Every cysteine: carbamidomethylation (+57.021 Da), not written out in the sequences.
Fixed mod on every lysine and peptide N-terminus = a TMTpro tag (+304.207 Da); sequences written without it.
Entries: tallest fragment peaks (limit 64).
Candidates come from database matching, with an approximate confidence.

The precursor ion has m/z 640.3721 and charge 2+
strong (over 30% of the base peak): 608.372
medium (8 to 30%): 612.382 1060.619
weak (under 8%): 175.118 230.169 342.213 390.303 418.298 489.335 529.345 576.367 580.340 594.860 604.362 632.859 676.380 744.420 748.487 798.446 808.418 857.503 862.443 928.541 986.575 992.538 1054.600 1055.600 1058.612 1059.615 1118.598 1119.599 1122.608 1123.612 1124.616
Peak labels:
175.118: y(1)
529.345: y(5)
676.380: y(6)
862.443: y(8)
418.298: b(1)
489.335: b(2)
604.362: b(3)
808.418: b(5)
992.538: b(7)
342.213: y(3)-NH3
612.382: y(6)-CH4SO
798.446: y(8)-CH4SO
744.420: b(5)-CH4SO
857.503: b(6)-CH4SO
928.541: b(7)-CH4SO
390.303: a(1)
576.367: a(3)
608.372: p-CH4SO(2+)
Top candidate: LADM[Oxidation]GIAIR - strong
PTMs: oxidation on M4
Formula: C49[13C]7H99N13[15N]2O16S
Calculated mass: 1278.7290 Da
Error: +0.5 ppm
Matched intensity: 71%
Bonds covered: 7 of 8
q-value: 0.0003
Protein match: RNA-splicing ligase RtcB homolog (RTCB, Q9Y3I0)
Observed mass: 1278.730 Da
Stretches of unproven order: I6-A7

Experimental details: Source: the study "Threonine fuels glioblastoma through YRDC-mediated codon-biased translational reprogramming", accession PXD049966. This sample is of Homo sapiens origin. Sample details: strain: GSC456; material: glioblastoma stem cells; health: glioblastoma; fraction: 04. Cleavage enzyme: trypsin. Acquisition details: instrument Orbitrap Fusion Lumos, fragmentation HCD.